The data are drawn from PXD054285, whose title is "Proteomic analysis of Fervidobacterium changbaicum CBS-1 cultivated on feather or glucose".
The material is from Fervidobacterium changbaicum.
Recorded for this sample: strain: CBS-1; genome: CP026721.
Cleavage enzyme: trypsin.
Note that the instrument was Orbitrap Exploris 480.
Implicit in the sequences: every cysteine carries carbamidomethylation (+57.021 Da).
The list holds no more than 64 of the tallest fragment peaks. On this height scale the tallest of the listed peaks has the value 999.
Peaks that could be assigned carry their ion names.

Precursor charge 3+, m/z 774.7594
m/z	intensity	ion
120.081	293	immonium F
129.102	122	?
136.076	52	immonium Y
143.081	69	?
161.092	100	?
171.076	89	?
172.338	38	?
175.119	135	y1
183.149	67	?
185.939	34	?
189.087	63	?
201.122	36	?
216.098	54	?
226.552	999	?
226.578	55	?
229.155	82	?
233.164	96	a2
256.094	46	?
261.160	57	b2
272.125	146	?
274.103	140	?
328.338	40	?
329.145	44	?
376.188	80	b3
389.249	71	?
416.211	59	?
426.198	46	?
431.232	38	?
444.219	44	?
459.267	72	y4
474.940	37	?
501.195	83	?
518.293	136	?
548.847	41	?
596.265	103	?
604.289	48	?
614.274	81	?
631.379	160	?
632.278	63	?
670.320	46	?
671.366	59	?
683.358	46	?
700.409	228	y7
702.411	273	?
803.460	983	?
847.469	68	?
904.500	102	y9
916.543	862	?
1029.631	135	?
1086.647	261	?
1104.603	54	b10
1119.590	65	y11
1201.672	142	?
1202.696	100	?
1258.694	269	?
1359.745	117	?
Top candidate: FLDIGKPIYGVNTGFGALANVR 0.90
Mods: none
Theoretical neutral mass: 2321.2532 Da
Explained intensity: 16%
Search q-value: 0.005
From protein: Histidine ammonia-lyase (hutH, A0ABX5QPU1)
Position in protein: 54-75
Organism: Fervidobacterium changbaicum
Measured neutral mass: 2321.256 Da
Probable second peptide in the scan: STTGDGLITALETIR, charge 2, m/z 774.42; its peaks: 189.087 [b2] | 389.249 [y3] | 518.293 [y4] | 631.379 [y5] | 702.411 [y6] | 803.460 [y7] | 916.543 [y8] | 1029.631 [y9] | 1086.647 [y10] | 1201.672 [y11] | 1258.694 [y12] | 1359.745 [y13]